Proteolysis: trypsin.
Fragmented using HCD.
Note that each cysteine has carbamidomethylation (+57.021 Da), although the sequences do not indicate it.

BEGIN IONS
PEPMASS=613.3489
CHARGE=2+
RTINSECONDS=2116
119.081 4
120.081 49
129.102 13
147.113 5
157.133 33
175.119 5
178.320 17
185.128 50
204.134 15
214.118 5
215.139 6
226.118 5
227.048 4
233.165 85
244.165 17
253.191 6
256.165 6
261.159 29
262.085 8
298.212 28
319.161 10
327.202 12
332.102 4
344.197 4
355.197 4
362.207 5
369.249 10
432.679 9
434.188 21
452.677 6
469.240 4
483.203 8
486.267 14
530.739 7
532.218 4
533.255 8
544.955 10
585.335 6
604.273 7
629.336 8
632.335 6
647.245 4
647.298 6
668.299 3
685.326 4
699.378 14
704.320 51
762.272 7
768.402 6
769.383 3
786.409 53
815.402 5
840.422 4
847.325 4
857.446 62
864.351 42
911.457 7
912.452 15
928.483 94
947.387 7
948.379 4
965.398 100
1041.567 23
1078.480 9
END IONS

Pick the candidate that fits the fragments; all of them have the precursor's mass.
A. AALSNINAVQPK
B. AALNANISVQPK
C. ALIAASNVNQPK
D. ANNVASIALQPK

The answer is C. b and y ions that find a matching peak: 3 for A, 3 for B, 12 for C and 2 for D.

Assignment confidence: 0.99
Annotated peaks: 928.483 -> y9+; 857.446 -> y8+; 786.409 -> y7+; 185.128 -> b2+; 157.133 -> a2+; 298.212 -> b3+; 1041.567 -> y10+; 244.165 -> y2+; 699.378 -> y6+; 486.267 -> y4+; 129.102 -> y1-H2O+; 369.249 -> b4+; 911.457 -> y9-NH3+; 256.165 -> int IAA; 585.335 -> y5+; 768.402 -> y7-H2O+; 214.118 -> int NV; 226.118 -> int QP; 147.113 -> y1+; 840.422 -> y8-NH3+; 355.197 -> y3-NH3+; 469.240 -> y4-NH3+; 769.383 -> y7-NH3+
Looks chimeric with: FITCGNVDDGK, charge 2, m/z 613.28; its peaks: 204.134 -> y2+; 261.159 -> b2+; 319.161 -> y3+; 362.207 -> b3+; 434.188 -> y4+; 533.255 -> y5+; 647.298 -> y6+; 704.320 -> y7+; 864.351 -> y8+; 965.398 -> y9+; 1078.480 -> y10+